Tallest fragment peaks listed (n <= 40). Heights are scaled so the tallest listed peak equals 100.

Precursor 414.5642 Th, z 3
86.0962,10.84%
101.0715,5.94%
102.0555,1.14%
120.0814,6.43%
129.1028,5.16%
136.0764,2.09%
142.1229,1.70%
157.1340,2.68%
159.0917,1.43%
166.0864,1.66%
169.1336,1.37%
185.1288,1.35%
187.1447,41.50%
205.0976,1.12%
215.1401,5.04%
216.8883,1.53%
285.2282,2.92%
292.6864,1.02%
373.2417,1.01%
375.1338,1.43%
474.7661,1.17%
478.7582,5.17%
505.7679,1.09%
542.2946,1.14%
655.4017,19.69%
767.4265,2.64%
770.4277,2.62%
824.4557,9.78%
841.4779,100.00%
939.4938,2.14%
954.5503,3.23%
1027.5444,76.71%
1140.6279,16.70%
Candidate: TLADGPVRRAW - 99%
Modified residues: none; Chemical formula: C55H88N18O15; Precursor error: +2.5 ppm; Share of listed intensity explained: 81%; Bond coverage: 5 of 10; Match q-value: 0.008; From protein: Kelch-like protein 22 (KLHL22, Q53GT1); Location: 475-485; Stretches of unproven order: G5-A10
Identified fragments: 205.10 y1, 841.48 y7, 478.76 y8 2+, 1027.54 y9, 1140.63 y10, 215.14 b2, 767.43 y6-NH3, 824.46 y7-NH3, 505.77 y9-NH3 2+, 187.14 a2, 157.13 LA-CO internal, 185.13 LA internal, 86.10 L/I immonium, 159.09 W immonium

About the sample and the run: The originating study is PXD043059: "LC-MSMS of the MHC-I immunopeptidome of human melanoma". organism=Homo sapiens. There was no protease digestion in this experiment. Source instrument: orbitrap.